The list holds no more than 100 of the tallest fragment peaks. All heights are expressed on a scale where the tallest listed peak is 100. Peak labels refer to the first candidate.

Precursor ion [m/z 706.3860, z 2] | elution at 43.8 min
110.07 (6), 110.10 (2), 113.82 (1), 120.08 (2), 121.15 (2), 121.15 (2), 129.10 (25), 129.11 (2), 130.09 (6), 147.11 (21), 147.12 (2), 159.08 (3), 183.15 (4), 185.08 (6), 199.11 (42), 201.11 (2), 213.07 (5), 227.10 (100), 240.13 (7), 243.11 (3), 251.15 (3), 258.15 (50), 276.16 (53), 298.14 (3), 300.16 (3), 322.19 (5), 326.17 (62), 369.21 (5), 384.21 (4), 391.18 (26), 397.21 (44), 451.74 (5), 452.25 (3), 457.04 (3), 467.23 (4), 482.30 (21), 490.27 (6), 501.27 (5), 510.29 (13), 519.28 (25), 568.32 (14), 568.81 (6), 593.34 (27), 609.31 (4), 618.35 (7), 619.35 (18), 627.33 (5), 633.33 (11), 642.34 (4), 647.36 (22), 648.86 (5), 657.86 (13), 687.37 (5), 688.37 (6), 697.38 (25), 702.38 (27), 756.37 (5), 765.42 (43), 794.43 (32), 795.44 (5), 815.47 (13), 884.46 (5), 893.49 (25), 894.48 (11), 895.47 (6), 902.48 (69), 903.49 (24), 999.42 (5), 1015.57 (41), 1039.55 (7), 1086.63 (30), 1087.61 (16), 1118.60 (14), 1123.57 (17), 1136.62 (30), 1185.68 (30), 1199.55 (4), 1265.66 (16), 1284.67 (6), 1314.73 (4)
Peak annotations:
147.11,y1
276.16,y2
391.18,y3
519.28,y4
618.35,y5
765.42,y6
902.48,y7
451.74,y7(2+)
1015.57,y8
1185.68,y10
593.34,y10(2+)
657.86,y11(2+)
227.10,b2
326.17,b3
397.21,b4
510.29,b5
647.36,b6
794.43,b7
893.49,b8
1136.62,b10
568.81,b10(2+)
1265.66,b11
633.33,b11(2+)
129.10,y1-18
130.09,y1-17
258.15,y2-18
501.27,y4-18
884.46,y7-18
648.86,y11-18(2+)
1118.60,b10-18
199.11,a2
369.21,a4
482.30,a5
697.38,parent-18(2+)
251.15,internal LH
300.16,internal EVA
322.19,internal ALH
384.21,internal HFV
490.27,internal FVKD
110.07,imm. H
120.08,imm. F
First choice: PEVALHFVKDEK
ID confidence: near certain, 99%
Formula: C65H102N16O19
Mass error: +4.8 ppm
Source protein: Coatomer subunit alpha (COPA, P53621)
Precursor neutral mass: 1410.757 Da
Stretches of unproven order: none

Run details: Species: Homo sapiens. Precursors were fragmented using HCD.